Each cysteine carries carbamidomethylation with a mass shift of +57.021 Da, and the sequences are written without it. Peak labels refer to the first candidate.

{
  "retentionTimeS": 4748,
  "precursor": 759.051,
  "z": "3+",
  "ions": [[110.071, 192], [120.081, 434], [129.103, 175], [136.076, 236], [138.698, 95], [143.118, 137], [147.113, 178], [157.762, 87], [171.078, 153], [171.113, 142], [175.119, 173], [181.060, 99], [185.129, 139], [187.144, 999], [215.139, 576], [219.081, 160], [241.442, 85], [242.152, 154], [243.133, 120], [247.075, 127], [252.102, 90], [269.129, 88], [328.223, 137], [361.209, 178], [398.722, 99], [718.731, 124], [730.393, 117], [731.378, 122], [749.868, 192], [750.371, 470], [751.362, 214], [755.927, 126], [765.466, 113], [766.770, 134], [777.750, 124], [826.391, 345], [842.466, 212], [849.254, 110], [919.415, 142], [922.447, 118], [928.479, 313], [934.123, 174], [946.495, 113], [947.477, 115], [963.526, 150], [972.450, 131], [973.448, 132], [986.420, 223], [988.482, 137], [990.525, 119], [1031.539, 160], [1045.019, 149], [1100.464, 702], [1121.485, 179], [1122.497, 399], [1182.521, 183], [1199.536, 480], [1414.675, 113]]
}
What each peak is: y1 (147.113); y3 (361.209); y7 (826.391); y8 (986.420); y9 (1100.464); y10 (1199.536); b2 (215.139); b3 (328.223); b9 (963.526); y1-H2O (129.103); y10-NH3 (1182.521); b9-NH3 (946.495); a2 (187.144); imm(Y) (136.076)
Best hit: TILYSVANTLVNCTNSYDVK
ID confidence: 90%
Chemical formula: C99H159N25O34S
Calculated mass: 2274.1202 Da
Explained intensity: 40%
Bond coverage: 9 of 19
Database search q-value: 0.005
Organism: Mus musculus
Measured neutral mass: 2274.131 Da
Order taken from the database: T1-I2, Y4-T9, T14-Y17, D18-V19

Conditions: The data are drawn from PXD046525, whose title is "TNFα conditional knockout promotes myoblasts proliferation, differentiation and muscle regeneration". Taxon: Mus musculus. Protein digestion was performed with trypsin. The peptide ions were fragmented by HCD; the mass spectrometer was Orbitrap Exploris 480.